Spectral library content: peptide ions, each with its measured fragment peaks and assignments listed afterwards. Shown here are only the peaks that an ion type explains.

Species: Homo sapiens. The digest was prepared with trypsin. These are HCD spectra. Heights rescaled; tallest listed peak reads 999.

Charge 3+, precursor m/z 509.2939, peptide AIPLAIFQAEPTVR
120.080/344 "imm F",157.133/404 "a2",158.092/25 "y1-NH3",173.128/29 "internal TV-CO",175.118/159 "y1",181.096/29 "internal PT-H2O",
183.149/187 "internal IP-CO",185.128/117 "b2",199.107/23 "internal PT",201.086/37 "internal AE",201.123/33 "internal TV",211.143/213 "internal IP",
236.646/129 "y4(2+)",257.161/30 "y2-NH3",274.187/44 "y2",276.133/77 "internal FQ",282.180/441 "b3",358.208/26 "y3-NH3",
367.269/134 "a4",375.235/87 "y3",391.709/34 "y7-H2O(2+)",395.263/283 "b4",454.279/48 "y4-H2O",455.261/87 "y4-NH3",
466.300/51 "b5",472.286/999 "y4",542.332/160 "internal PLAIF",583.319/64 "y5-H2O",601.327/154 "y5",654.353/33 "y6-H2O",
670.390/120 "internal PLAIFQ",672.365/357 "y6",783.396/48 "y7-NH3",800.421/118 "y7",947.489/205 "y8",1060.579/84 "y9",
1131.612/153 "y10"
Certainty: high, 99%